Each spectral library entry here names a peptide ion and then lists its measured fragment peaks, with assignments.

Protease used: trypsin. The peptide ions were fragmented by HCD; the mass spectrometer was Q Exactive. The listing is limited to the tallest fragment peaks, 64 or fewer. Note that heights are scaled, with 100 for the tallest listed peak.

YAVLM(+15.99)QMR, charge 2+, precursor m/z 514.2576
110.072 11%; 120.081 18%; 129.103 12%; 130.065 7%;
130.087 6%; 132.081 4%; 136.076 100% immonium Y; 143.118 5% int AV-CO;
147.113 12%; 159.077 3%; 159.092 14%; 170.060 5%;
171.113 6% int AV; 173.129 5%; 174.056 2%; 175.120 19% y1;
185.165 12%; 199.181 9%; 207.113 50% a2; 233.166 2%;
235.108 58% b2; 235.145 6%; 244.165 9%; 249.160 2%;
267.117 2%; 276.165 4%; 283.144 4%; 288.047 11%;
289.156 4%; 301.510 2%; 334.176 8% b3; 347.672 7% y5^2+;
377.216 10%; 387.118 10%; 397.208 4% y6^2+; 408.680 5%;
432.138 8%; 434.222 8% y3; 474.234 6%; 517.256 13% y4-CH4SO;
524.285 18%; 556.247 2%; 581.254 27% y4; 587.318 2%;
588.320 4%; 595.320 21%; 630.341 34% y5-CH4SO; 693.357 5%;
694.338 41% y5; 698.335 6%; 703.309 4%; 729.410 34% y6-CH4SO;
730.282 8%; 730.425 8%; 731.297 4%; 733.413 2%;
735.415 4%; 793.407 30% y6; 800.451 15% y7-CH4SO; 801.431 15%;
802.420 4%; 841.431 7%; 864.445 14% y7; 927.383 11%
P(correct): 0.95